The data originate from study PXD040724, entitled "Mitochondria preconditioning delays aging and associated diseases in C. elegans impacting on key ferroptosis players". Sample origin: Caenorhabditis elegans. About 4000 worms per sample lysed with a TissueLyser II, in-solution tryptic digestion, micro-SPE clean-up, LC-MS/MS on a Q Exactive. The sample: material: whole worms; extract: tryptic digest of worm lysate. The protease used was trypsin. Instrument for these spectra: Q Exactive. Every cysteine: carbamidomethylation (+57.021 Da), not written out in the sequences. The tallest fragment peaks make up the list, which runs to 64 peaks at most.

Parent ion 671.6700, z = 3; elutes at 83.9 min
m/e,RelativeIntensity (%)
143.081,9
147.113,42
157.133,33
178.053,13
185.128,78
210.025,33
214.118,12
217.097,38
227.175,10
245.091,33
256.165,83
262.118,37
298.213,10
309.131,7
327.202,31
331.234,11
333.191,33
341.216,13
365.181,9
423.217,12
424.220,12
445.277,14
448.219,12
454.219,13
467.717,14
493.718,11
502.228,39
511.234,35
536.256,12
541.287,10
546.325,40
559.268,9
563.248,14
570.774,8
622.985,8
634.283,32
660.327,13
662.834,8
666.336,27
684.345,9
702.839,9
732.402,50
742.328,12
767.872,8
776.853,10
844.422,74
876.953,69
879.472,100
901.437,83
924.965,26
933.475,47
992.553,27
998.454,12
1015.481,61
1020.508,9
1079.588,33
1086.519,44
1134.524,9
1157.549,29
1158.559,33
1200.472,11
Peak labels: 147.113: y1 | 331.234: y3 | 445.277: y4 | 546.325: y5 | 732.402: y6 | 879.472: y7 | 992.553: y8 | 1079.588: y9 | 933.475: y17^2 | 262.118: b2 | 467.717: b9^2 | 511.234: b10^2 | 245.091: b2-NH3 | 502.228: b10-H2O^2 | 559.268: b11-NH3^2 | 309.131: int(GGGH)
Peptide call: FNGGGHINHSIFWTNLAK
Est. probability: 0.90
PTMs: none
Molecular formula: C93H133N27O24
Theoretical neutral mass: 2012.0017 Da
Cleavages seen: 10 of 17
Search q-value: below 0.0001
Precursor neutral mass: 2011.988 Da
Apparently also in the isolation window: LAAANGPLADDWK (2+), giving 185.128: b2 | 256.165: b3 | 327.202: b4 | 333.191: y2 | 448.219: y3 | 563.248: y4 | 634.283: y5 | 844.422: y7 | 901.437: y8 | 1015.481: y9 | 1086.519: y10